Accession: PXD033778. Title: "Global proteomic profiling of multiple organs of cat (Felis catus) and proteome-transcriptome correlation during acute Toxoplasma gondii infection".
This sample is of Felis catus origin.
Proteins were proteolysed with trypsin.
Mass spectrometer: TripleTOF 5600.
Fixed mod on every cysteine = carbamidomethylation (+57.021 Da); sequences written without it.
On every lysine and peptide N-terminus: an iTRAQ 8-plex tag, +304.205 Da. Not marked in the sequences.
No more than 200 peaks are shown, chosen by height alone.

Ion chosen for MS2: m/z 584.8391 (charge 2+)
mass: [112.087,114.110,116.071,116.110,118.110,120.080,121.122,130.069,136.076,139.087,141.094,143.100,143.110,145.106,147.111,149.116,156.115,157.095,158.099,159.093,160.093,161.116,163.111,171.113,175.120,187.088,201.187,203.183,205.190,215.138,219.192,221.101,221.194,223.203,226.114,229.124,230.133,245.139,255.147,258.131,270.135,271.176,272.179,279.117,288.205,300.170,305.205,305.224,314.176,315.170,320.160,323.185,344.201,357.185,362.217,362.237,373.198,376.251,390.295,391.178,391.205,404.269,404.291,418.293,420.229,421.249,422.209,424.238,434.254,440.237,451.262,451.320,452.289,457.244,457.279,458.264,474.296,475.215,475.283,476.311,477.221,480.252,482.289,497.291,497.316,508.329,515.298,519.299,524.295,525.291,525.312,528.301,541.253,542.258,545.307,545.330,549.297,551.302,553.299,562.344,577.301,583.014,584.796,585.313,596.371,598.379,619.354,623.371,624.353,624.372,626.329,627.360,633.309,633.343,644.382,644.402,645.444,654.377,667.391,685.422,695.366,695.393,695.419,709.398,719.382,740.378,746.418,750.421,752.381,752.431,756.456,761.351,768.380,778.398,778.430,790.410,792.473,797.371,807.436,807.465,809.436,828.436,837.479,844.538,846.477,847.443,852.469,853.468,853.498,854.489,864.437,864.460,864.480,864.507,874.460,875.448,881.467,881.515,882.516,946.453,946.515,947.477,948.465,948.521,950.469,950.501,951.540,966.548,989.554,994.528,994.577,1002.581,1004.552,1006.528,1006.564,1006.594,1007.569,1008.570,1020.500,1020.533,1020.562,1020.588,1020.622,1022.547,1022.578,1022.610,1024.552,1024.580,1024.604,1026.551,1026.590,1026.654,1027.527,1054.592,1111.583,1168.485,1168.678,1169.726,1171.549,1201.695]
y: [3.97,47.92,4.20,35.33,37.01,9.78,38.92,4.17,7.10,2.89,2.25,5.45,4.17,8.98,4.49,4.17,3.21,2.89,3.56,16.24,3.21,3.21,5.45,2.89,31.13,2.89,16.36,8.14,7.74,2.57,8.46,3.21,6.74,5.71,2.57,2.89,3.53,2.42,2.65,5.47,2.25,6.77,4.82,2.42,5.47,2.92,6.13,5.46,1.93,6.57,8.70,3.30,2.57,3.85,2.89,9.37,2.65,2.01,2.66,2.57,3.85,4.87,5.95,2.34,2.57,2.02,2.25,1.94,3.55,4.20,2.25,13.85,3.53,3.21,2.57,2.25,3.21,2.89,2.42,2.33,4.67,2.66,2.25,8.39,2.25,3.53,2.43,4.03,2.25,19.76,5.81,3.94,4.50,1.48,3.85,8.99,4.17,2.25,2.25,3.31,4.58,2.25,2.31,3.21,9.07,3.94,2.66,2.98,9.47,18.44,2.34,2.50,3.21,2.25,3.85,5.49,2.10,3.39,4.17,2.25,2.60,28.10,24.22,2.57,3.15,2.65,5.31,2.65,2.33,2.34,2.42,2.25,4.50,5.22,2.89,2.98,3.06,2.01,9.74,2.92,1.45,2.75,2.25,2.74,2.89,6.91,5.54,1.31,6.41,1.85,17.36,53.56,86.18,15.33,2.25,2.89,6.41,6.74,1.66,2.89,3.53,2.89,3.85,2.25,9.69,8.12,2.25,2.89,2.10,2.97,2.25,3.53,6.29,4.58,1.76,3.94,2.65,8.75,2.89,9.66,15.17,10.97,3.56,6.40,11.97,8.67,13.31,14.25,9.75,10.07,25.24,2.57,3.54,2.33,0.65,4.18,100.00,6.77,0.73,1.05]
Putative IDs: {"GYVAWLR": 0.98}
Modifications: only the fixed ones; Formula: C49[13C]7H85N14[15N]O12; Bonds covered: 6 of 6; Organism: Felis catus; Residues whose order the peaks leave open: none
Interpreted peaks: 112.087 imm. R-NH3 | 114.110 tag reporter | 116.110 tag reporter | 118.110 tag reporter | 121.122 tag reporter | 136.076 imm. Y | 159.093 imm. W | 175.120 y1 | 271.176 y2-NH3 | 288.205 y2 | 362.237 b1 | 525.291 b2 | 528.301 y4-NH3 | 545.330 y4 | 596.371 a3 | 624.372 b3 | 627.360 y5-NH3 | 644.382 y5 | 695.393 b4 | 790.410 y6-NH3 | 807.436 y6 | 881.467 b5 | 994.577 b6 | 1168.678 prec